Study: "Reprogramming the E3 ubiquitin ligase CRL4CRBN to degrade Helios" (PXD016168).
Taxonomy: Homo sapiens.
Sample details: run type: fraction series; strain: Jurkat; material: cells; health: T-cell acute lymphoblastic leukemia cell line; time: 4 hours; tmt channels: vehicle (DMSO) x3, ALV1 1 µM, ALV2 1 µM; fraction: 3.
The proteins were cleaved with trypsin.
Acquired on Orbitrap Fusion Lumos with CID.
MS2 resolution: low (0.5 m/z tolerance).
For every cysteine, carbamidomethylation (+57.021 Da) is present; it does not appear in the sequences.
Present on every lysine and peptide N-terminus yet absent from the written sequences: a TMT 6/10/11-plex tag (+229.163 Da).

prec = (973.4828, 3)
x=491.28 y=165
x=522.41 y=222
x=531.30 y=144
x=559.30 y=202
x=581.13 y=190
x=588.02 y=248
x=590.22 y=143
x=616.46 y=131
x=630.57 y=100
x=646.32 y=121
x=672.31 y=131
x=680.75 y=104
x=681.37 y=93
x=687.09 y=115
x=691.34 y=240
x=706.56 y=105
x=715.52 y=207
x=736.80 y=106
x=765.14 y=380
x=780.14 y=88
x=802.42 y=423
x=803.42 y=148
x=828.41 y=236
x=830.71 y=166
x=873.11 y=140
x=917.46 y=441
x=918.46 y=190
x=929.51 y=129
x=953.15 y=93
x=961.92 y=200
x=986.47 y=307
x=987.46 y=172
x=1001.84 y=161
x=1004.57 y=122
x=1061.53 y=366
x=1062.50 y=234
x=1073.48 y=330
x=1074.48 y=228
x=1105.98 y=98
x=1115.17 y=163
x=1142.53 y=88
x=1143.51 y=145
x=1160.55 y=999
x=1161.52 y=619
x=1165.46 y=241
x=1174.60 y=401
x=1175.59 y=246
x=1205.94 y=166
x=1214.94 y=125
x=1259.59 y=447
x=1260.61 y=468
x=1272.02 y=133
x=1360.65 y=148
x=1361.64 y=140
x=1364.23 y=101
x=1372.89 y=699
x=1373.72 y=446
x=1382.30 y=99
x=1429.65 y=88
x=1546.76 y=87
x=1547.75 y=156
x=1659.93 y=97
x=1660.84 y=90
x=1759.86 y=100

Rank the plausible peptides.
NSQSGVDSGIGESVLVSSGTHTVNSDR (99%)

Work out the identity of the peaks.
y4 = 491.28; y5 = 590.22; y6 = 691.34; y7 = 828.41; y9 = 986.47; y10 = 1073.48; y11 = 1160.55; y12 = 1259.59; y12^2 = 630.57; y13^2 = 687.09; y14^2 = 736.80; y15^2 = 780.14; y17^2 = 873.11; y20^2 = 1001.84; y21^3 = 706.56; b3 = 559.30; b4 = 646.32; b6 = 802.42; b7 = 917.46; b8 = 1004.57; b9 = 1061.53; b10 = 1174.60; b12 = 1360.65; b14 = 1546.76; b15 = 1659.93; b15^2 = 830.71; b22^2 = 1165.46; b23^2 = 1214.94; b24^2 = 1272.02; b26^2 = 1372.89; y11-H2O = 1142.53; y11-NH3 = 1143.51; b13-H2O = 1429.65; b13-H2O^2 = 715.52; b14-H2O^2 = 765.14; a3 = 531.30; y8 or y18^2 = 929.51; b6 isotope = 803.42; b7 isotope = 918.46; b9 isotope = 1062.50; y10 isotope = 1074.48; y11 isotope = 1161.52; b10 isotope = 1175.59; b12 isotope = 1361.64; b15 isotope = 1660.84

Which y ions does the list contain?
y4, y5, y6, y7, y9, y10, y11, y12, y13, y14, y15, y17, y20 and y21.